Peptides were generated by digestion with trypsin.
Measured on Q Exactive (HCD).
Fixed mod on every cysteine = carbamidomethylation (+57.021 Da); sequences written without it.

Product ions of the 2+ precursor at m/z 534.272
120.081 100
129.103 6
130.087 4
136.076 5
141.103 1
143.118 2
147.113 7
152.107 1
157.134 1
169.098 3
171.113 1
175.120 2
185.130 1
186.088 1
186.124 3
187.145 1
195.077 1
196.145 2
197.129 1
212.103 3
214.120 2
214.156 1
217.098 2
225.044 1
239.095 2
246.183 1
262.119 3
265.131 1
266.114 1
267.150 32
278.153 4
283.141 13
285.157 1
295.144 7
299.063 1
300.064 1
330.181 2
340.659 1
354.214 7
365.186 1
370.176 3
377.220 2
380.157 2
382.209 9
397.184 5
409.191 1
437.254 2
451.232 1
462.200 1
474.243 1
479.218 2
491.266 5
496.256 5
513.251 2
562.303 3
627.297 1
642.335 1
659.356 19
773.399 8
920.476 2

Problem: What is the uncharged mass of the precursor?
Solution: Using (m/z − 1.00728) × 2, the mass is 1066.529 Da.

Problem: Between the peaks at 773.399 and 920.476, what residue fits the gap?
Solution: A gap of 147.077 fits phenylalanine (F), residue mass 147.068.

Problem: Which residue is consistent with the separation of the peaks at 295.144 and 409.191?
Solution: Observed 114.047, residue mass 114.043, matched to asparagine (N).

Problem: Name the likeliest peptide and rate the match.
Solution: FFNPANVMK (firm)

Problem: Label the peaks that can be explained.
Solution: 120.081 [imm(F)] | 129.103 [y1-H2O] | 130.087 [y1-NH3] | 141.103 [int(PA-CO)] | 147.113 [y1] | 169.098 [int(PA)] | 186.088 [int(AN)] | 186.124 [int(NV-CO)] | 212.103 [int(NP)] | 214.120 [int(NV)] | 262.119 [int(FN)] | 267.150 [a2] | 278.153 [y2] | 283.141 [int(NPA)] | 285.157 [int(ANV)] | 295.144 [b2] | 330.181 [y6^2] | 377.220 [y3] | 382.209 [int(PANV)] | 397.184 [int(NPAN)] | 409.191 [b3] | 474.243 [y4-NH3] | 491.266 [y4] | 513.251 [int(PANVM)] | 562.303 [y5] | 642.335 [y6-NH3] | 659.356 [y6] | 773.399 [y7] | 920.476 [y8]

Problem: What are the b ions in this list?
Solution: b2 and b3.

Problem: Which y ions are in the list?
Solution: y1, y2, y3, y4, y5, y6, y7 and y8.

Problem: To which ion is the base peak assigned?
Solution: The peak at m/z 120.081 belongs to imm(F), i.e. the immonium ion of phenylalanine.

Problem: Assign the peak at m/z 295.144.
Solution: It is b2 at m/z 295.144: the first 2 residues (FF), charge 1+.